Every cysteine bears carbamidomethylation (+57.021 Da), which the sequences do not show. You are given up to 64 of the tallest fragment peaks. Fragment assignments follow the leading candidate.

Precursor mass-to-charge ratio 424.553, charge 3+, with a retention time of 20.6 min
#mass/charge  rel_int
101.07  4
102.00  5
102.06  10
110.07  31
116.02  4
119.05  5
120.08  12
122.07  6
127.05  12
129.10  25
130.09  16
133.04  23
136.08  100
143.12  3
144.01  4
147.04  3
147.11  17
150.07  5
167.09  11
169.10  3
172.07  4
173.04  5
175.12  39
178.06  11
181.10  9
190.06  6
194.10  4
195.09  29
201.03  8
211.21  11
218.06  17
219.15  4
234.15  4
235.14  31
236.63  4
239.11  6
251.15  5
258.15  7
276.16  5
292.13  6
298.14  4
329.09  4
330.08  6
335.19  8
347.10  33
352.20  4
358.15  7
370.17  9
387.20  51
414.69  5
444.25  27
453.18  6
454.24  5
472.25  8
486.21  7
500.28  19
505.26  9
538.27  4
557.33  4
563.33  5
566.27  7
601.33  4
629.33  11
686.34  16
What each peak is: y1 +K 147.11, y2 +E 276.16, y4 +PA 444.25, y5 +I 557.33, y10^2+ 505.26, y1-H2O 129.10, y1-NH3 130.09, y2-H2O 258.15, a2 235.14, int. PAE 298.14, imm. E 102.06, imm. H 110.07, imm. Y 136.08
Suggested sequence: YVGNSGHIPAEK (prob. 0.90)
Calculated mass: 1270.6306 Da | Matched intensity: 37% | Backbone bonds with an ion: 5 of 11 | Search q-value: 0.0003 | Observed mass: 1270.637 Da | Order taken from the database: Y1-V2, G3-H7, P9-A10

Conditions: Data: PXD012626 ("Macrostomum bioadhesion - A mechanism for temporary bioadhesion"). organism=Macrostomum lignano. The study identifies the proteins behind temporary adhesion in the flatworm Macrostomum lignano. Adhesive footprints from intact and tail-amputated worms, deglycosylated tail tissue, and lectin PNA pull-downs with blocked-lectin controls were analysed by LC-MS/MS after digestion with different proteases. Proteins were proteolysed with trypsin. Instrument and fragmentation method: Q Exactive, HCD.